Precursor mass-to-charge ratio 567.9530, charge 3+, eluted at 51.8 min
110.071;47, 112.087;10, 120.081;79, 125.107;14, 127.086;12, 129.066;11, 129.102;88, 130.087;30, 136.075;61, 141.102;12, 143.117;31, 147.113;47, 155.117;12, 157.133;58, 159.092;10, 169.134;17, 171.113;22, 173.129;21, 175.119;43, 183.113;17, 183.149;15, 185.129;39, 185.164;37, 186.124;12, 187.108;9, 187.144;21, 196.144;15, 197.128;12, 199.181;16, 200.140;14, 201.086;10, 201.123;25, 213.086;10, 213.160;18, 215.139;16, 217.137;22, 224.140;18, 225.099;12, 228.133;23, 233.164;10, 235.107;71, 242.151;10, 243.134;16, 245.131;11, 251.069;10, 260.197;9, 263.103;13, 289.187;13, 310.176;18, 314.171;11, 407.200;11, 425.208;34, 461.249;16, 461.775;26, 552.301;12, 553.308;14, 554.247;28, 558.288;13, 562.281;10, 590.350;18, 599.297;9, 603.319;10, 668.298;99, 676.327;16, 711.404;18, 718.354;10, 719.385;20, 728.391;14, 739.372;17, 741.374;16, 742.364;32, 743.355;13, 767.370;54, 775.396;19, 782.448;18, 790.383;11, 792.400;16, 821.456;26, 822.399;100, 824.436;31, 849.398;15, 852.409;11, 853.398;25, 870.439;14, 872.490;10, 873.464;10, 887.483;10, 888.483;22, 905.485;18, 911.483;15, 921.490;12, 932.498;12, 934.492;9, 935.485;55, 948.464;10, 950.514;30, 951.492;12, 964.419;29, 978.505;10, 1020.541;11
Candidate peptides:
  HSSLENVLCETSLAAK, 99%
Mods: none
Chemical formula: C71H120N20O26S
Precursor mass error: -1.9 ppm
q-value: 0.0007
Precursor neutral mass: 1700.837 Da
Order not fixed by the main ion series: H1-S2, S3-L4, T11-L13
Identified fragments: [(110.071, "imm. H"), (129.102, "y1-H2O"), (130.087, "y1-NH3"), (147.113, "y1"), (200.140, "y2-H2O"), (201.123, "y2-NH3"), (225.099, "b2"), (289.187, "y3"), (407.200, "b4-H2O"), (425.208, "b4"), (554.247, "b5"), (562.281, "precursor-NH3³⁺"), (590.350, "y6"), (668.298, "b6"), (719.385, "y7"), (739.372, "y14²⁺"), (767.370, "b7"), (822.399, "y8"), (935.485, "y9")]

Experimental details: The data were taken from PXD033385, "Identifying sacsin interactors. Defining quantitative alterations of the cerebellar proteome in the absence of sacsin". The study covers Homo sapiens and Mus musculus. Sample conditions: strain: C57BL/6; material: cerebellum; genotype: Sacs knockout; extract: whole tissue lysate (8 M urea); method: Orbitrap Exploris 480. Enzyme used for proteolysis: trypsin. Fragmentation = HCD.